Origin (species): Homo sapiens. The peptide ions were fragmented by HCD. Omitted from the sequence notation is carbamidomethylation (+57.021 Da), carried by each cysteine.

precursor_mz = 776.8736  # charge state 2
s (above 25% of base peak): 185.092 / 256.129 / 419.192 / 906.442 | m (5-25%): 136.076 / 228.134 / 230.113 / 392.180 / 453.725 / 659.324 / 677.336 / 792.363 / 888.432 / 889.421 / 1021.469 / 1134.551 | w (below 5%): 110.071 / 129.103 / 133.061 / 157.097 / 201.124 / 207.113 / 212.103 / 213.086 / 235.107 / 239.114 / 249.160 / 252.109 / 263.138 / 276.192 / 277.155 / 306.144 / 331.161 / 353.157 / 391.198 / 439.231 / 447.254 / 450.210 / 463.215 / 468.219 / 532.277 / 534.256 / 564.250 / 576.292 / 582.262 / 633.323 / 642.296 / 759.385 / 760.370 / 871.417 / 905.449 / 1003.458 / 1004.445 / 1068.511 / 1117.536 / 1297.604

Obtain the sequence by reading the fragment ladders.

The precursor sits at m/z 776.8736 with charge 2+, so the neutral mass is 1551.733 Da.

y series from the C-terminal end, starting value H2O + H+ (19.018):
y1 133.061: +114.043 = N
y2 230.113: +97.052 = P
y3 331.161: +101.048 = T
y4 468.219: +137.058 = H
y5 582.262: +114.043 = N
y(n) 906.442: +324.180 = an unresolved gap
y(n) 1021.469: +115.027 = D
y(n) 1134.551: +113.082 = L/I
y(n) 1297.604: +163.053 = Y
Final y -> MH+: 255.14 = an unresolved gap

Reading from the N-terminal end, the b series starts at a proton (1.007):
b2 185.092: +184.085 = perhaps P + S (order unknown)
b3 256.129: +71.037 = A
b4 419.192: +163.063 = Y
b5 532.277: +113.085 = L/I

The steps fix [gap 184.085]AYLD[gap 324.180]NHTPN, where a mass stands for residues that they leave open. I and L are not distinguished.

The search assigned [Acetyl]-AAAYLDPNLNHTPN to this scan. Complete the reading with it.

The gap of 184.085 is [Acetyl]-AA, calculated 184.085.
The gap of 324.180 is PNL, calculated 324.180.
Peptide mass: 1551.732 Da (calculated).

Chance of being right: 99%
Ion assignments: immonium H 110.07; y1 133.06; immonium Y 136.08; a2 157.10; b2 185.09; int. AY-28 207.11; y2-18 212.10; y2-17 213.09; a3 228.13; y2 230.11; int. AY 235.11; int. HT 239.11; int. YL-28 249.16; int. NH 252.11; b3 256.13; int. YL 277.16; int. AAY 306.14; y3 331.16; int. NHT 353.16; a4 391.20; int. YLD 392.18; b4 419.19; int. PNLN 439.23; y4-18 450.21; y8^2 453.73; int. AYLD 463.22; y4 468.22; b5 532.28; y5-18 564.25; int. PNLNH 576.29; y5 582.26; y6-18 677.34; y7-17 792.36; y8-18 888.43; y8-17 889.42; y8 906.44; y9-18 1003.46; y9-17 1004.45; y9 1021.47; y10-17 1117.54; y10 1134.55; y11 1297.60